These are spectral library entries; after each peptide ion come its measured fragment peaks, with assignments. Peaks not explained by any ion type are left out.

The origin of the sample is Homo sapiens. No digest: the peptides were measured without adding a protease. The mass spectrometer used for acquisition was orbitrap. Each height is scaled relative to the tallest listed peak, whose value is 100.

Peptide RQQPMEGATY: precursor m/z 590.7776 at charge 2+
mass=84.043, height=8 (imm E-H2O)
mass=101.071, height=7 (imm Q)
mass=102.055, height=6 (imm E)
mass=136.076, height=69 (imm Y)
mass=173.092, height=9 (int(AT))
mass=182.082, height=77 (y1)
mass=201.106, height=5 (int(PM-CO))
mass=229.099, height=4 (int(PM))
mass=230.114, height=8 (int(GAT))
mass=265.118, height=18 (y2-H2O)
mass=283.129, height=59 (y2)
mass=285.166, height=8 (b2)
mass=336.156, height=7 (y3-H2O)
mass=358.142, height=7 (int(PME))
mass=385.230, height=13 (a3)
mass=393.177, height=9 (y4-H2O)
mass=413.226, height=49 (b3)
mass=486.200, height=3 (int(QPME))
mass=613.322, height=12 (a5)
mass=641.317, height=28 (b5)
mass=742.362, height=13 (a6)
mass=770.358, height=50 (b6)
mass=827.385, height=64 (b7)
mass=870.427, height=79 (a8)
mass=898.420, height=100 (b8)
mass=981.443, height=8 (b9-H2O)
mass=999.465, height=24 (b9)
Posterior probability: 99%

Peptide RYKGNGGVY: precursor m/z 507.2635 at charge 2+
mass=72.081, height=47 (imm V)
mass=84.082, height=22 (imm K-NH3)
mass=112.088, height=4 (imm R-NH3)
mass=129.103, height=23 (int(GV-CO))
mass=136.076, height=22 (imm Y)
mass=157.097, height=2 (int(GV))
mass=182.082, height=40 (y1)
mass=281.150, height=6 (y2)
mass=320.173, height=5 (b2)
mass=358.187, height=5 (b7-H2O++)
mass=358.678, height=10 (b7-NH3++)
mass=367.194, height=4 (b7++)
mass=408.216, height=4 (b8-NH3++)
mass=416.729, height=4 (b8++)
mass=448.269, height=16 (b3)
mass=505.292, height=3 (b4)
mass=619.329, height=10 (b5)
mass=676.357, height=6 (b6)
mass=705.386, height=8 (a7)
mass=716.347, height=10 (b7-NH3)
mass=733.375, height=38 (b7)
mass=804.448, height=100 (a8)
mass=814.421, height=12 (b8-H2O)
mass=832.441, height=16 (b8)
Posterior probability: 99%

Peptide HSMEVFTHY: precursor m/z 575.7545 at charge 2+
mass=84.045, height=3 (imm E-H2O)
mass=102.056, height=2 (imm E)
mass=110.072, height=100 (imm H)
mass=120.081, height=7 (imm F)
mass=136.076, height=19 (imm Y)
mass=182.082, height=14 (y1)
mass=197.104, height=3 (a2)
mass=225.099, height=12 (b2)
mass=239.115, height=3 (int(TH))
mass=301.130, height=3 (y2-H2O)
mass=319.141, height=17 (y2)
mass=348.123, height=2 (int(SME))
mass=420.188, height=5 (y3)
mass=485.177, height=3 (b4)
mass=584.248, height=5 (b5)
mass=731.323, height=4 (b6)
mass=814.353, height=11 (b7-H2O)
mass=832.369, height=5 (b7)
mass=926.410, height=2 (y7)
mass=1013.444, height=4 (y8)
Posterior probability: 85%
Other possibilities: HSMDIFTHY, probability 10%

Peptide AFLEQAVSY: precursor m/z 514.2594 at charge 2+
mass=72.079, height=26 (imm V)
mass=84.045, height=3 (imm E-H2O)
mass=86.097, height=29 (imm L/I)
mass=101.071, height=3 (imm Q)
mass=120.081, height=26 (imm F)
mass=136.076, height=48 (imm Y)
mass=182.081, height=100 (y1)
mass=187.108, height=4 (int(VS))
mass=191.118, height=24 (a2)
mass=200.102, height=6 (int(QA))
mass=219.113, height=21 (b2)
mass=240.097, height=4 (int(EQ-H2O))
mass=243.134, height=10 (int(LE))
mass=251.103, height=10 (y2-H2O)
mass=258.108, height=5 (int(EQ))
mass=261.159, height=3 (int(FL))
mass=269.113, height=79 (y2)
mass=299.170, height=5 (int(QAV))
mass=311.135, height=7 (int(EQA-H2O))
mass=329.147, height=6 (int(EQA))
mass=332.196, height=7 (b3)
mass=353.182, height=3 (int(LEQ-H2O))
mass=371.192, height=10 (int(LEQ))
mass=442.228, height=8 (int(LEQA))
mass=461.238, height=5 (b4)
mass=589.296, height=6 (b5)
mass=660.328, height=13 (b6)
Posterior probability: 99%

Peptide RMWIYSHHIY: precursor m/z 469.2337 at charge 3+
mass=110.072, height=62 (imm H)
mass=136.076, height=100 (imm Y)
mass=159.092, height=11 (imm W)
mass=182.082, height=21 (y1)
mass=223.156, height=9 (int(HI-CO))
mass=251.151, height=11 (int(HI))
mass=275.126, height=6 (int(HH))
mass=288.149, height=14 (b2)
mass=344.148, height=9 (int(SHH-H2O))
mass=362.158, height=15 (int(SHH))
mass=432.226, height=15 (y3)
mass=446.235, height=18 (a3)
mass=474.230, height=53 (b3)
mass=525.222, height=9 (int(YSHH))
mass=559.318, height=33 (a4)
mass=587.314, height=41 (b4)
mass=638.306, height=12 (y5-H2O)
mass=656.311, height=8 (y5)
mass=819.382, height=12 (y6)
mass=837.414, height=24 (b6)
mass=974.468, height=35 (b7)
Posterior probability: 99%

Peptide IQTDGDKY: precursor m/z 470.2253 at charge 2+
mass=74.061, height=2 (imm T)
mass=84.045, height=5 (imm Q-NH3)
mass=84.082, height=19 (imm K-NH3)
mass=86.097, height=100 (imm L/I)
mass=88.040, height=2 (imm D)
mass=101.071, height=4 (imm Q)
mass=136.076, height=24 (imm Y)
mass=182.082, height=12 (y1)
mass=217.084, height=3 (int(TD))
mass=225.125, height=8 (b2-NH3)
mass=242.151, height=13 (b2)
mass=244.131, height=4 (int(DK))
mass=301.151, height=2 (int(GDK))
mass=310.177, height=10 (y2)
mass=389.133, height=6 (int(TDGD))
mass=404.677, height=3 (y7-H2O++)
mass=482.224, height=10 (y4)
mass=597.257, height=3 (y5)
mass=698.300, height=24 (y6)
mass=808.353, height=3 (y7-H2O)
mass=809.332, height=8 (y7-NH3)
mass=826.365, height=3 (y7)
Posterior probability: 99%